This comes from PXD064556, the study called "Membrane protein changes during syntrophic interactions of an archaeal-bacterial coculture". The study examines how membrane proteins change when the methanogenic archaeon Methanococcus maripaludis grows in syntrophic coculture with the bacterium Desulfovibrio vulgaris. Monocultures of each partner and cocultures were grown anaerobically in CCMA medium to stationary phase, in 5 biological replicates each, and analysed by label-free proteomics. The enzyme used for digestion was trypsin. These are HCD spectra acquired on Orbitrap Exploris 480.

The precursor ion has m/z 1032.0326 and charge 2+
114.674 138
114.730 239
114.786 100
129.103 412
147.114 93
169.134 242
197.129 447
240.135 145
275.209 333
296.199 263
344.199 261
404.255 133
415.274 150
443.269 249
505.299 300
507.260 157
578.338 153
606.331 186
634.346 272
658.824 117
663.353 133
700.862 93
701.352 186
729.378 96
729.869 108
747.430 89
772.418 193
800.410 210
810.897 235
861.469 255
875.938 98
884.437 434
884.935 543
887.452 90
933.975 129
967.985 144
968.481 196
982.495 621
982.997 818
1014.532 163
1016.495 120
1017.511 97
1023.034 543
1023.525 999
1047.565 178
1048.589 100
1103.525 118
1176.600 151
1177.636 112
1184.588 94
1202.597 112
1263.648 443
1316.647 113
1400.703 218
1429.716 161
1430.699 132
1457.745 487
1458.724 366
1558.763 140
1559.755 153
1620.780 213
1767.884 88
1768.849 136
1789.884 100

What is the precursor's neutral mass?
Taking the proton mass 1.00728 off the m/z and then multiplying by 2 gives 2062.051 Da.

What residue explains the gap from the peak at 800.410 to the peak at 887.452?
Delta = 87.042; match: serine (S) (residue mass 87.032).

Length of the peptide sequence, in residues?
18 residues.

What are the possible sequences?
VPVFYGHSESVNIETEKK
Confidence: secure
Competing matches: -

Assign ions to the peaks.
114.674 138 unassigned
114.730 239 unassigned
114.786 100 unassigned
129.103 412 y1-H2O+
147.114 93 y1+
169.134 242 a2+
197.129 447 b2+
240.135 145 unassigned
275.209 333 y2+
296.199 263 b3+
344.199 261 int. PVF
404.255 133 y3+
415.274 150 a4+
443.269 249 b4+
505.299 300 y4+
507.260 157 int. PVFY
578.338 153 a5+
606.331 186 b5+
634.346 272 y5+
658.824 117 b12++
663.353 133 b6+
700.862 93 y12++
701.352 186 unassigned
729.378 96 y13++
729.869 108 unassigned
747.430 89 y6+
772.418 193 a7+
800.410 210 b7+
810.897 235 y14++
861.469 255 y7+
875.938 98 y15-NH3++
884.437 434 y15++
884.935 543 y15++ 13C
887.452 90 b8+
933.975 129 y16++
967.985 144 unassigned
968.481 196 unassigned
982.495 621 y17++
982.997 818 y17++ 13C
1014.532 163 unassigned
1016.495 120 b9+
1017.511 97 unassigned
1023.034 543 parent-H2O++
1023.525 999 parent-NH3++
1047.565 178 y9+
1048.589 100 unassigned
1103.525 118 b10+
1176.600 151 y10+
1177.636 112 unassigned
1184.588 94 b11-H2O+
1202.597 112 b11+
1263.648 443 y11+
1316.647 113 b12+
1400.703 218 y12+
1429.716 161 b13+
1430.699 132 unassigned
1457.745 487 y13+
1458.724 366 unassigned
1558.763 140 b14+
1559.755 153 b14+ 13C
1620.780 213 y14+
1767.884 88 y15+
1768.849 136 unassigned
1789.884 100 unassigned

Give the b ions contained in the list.
b2, b3, b4, b5, b6, b7, b8, b9, b10, b11, b12, b13 and b14.

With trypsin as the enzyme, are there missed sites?
Yes; the enzyme missed 1, after K17.

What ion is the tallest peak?
m/z 1023.525 represents parent-NH3++, namely the whole peptide after loss of ammonia.